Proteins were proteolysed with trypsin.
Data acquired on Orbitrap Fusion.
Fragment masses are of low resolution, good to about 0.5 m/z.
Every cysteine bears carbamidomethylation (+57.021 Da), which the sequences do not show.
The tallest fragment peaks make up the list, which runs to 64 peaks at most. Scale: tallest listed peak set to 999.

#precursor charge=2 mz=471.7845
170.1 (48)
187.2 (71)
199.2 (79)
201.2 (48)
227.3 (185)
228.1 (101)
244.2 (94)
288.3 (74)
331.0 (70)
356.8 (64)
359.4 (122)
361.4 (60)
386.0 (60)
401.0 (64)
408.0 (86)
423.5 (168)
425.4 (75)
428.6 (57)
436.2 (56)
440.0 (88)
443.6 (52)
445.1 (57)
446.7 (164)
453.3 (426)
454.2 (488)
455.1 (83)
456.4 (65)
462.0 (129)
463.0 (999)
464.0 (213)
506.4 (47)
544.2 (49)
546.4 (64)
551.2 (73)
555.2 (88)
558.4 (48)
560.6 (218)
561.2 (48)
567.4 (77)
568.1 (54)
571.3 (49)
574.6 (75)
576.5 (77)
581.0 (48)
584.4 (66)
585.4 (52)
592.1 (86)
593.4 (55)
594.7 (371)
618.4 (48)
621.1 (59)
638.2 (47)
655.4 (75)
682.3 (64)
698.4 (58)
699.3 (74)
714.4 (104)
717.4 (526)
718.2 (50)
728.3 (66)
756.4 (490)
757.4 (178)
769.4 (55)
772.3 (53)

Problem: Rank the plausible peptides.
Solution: SVTAINLPK - almost certain, 98%

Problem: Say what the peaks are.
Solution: 187.2: b2, 244.2: y2, 288.3: b3, 359.4: b4, 454.2: b5-H2O or y4-NH3, 463.0: prec-H2O²⁺, 567.4: y5-NH3, 584.4: y5, 655.4: y6, 756.4: y7, 757.4: y7 M+1

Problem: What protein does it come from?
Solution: Protein kinase domain-containing protein (KP509_19G015100, A0A8T2SLP7), residues 394 to 402.